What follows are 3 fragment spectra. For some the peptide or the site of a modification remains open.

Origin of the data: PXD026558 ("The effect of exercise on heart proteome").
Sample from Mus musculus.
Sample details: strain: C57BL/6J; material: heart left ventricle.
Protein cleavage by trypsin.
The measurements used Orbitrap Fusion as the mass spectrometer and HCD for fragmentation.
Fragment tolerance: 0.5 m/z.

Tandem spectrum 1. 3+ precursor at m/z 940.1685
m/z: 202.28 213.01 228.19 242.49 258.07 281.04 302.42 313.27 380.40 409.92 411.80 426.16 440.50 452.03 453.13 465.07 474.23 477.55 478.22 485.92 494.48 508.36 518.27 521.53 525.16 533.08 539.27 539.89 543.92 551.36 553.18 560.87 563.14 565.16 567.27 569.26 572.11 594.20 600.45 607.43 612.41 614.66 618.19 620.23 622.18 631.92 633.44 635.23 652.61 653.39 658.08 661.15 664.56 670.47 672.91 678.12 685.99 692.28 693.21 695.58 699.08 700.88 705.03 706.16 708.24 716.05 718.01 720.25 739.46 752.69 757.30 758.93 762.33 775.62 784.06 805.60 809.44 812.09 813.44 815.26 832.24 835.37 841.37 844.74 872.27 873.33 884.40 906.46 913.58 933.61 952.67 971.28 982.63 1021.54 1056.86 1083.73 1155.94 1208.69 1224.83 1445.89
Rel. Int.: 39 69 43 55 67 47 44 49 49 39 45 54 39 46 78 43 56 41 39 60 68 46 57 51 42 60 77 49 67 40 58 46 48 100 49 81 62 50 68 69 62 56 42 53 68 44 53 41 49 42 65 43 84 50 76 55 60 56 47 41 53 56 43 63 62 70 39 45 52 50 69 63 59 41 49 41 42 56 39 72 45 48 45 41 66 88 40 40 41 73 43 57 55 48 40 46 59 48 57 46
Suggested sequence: no peptide assigned

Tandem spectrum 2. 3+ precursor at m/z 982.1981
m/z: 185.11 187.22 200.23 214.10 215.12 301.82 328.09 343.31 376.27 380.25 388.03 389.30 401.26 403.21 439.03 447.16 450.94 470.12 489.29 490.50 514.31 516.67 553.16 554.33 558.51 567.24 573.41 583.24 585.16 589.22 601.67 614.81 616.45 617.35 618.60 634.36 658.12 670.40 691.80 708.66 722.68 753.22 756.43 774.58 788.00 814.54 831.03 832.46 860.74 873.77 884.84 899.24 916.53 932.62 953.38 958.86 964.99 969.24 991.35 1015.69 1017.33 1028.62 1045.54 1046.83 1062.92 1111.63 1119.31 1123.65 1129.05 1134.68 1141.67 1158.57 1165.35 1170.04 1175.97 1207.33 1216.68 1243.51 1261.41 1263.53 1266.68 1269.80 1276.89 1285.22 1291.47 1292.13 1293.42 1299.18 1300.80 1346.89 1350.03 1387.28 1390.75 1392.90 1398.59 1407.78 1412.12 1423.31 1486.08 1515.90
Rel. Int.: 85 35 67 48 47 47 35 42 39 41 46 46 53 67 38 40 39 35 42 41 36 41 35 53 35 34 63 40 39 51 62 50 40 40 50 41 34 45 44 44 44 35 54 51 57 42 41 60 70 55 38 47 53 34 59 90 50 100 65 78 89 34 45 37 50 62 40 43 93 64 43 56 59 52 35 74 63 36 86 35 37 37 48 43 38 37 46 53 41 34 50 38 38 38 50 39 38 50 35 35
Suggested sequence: none found

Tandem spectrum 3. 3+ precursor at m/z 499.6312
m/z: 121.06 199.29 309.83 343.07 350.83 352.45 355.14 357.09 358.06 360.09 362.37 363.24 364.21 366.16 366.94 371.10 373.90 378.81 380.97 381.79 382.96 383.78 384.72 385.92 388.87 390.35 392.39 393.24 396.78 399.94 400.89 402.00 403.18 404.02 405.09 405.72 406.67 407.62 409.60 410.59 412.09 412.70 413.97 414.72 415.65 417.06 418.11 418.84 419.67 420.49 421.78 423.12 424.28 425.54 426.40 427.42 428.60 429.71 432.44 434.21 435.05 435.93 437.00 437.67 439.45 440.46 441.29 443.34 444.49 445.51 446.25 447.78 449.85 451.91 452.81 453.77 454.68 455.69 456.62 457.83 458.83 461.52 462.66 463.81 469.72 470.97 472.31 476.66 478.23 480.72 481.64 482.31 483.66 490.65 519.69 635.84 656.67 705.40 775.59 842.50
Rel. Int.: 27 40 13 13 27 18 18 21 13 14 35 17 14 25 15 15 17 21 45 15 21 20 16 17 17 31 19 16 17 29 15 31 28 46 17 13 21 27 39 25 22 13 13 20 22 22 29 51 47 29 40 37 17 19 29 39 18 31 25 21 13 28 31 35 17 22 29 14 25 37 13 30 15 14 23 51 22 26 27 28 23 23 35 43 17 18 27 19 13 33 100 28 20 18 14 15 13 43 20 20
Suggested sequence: no peptide assigned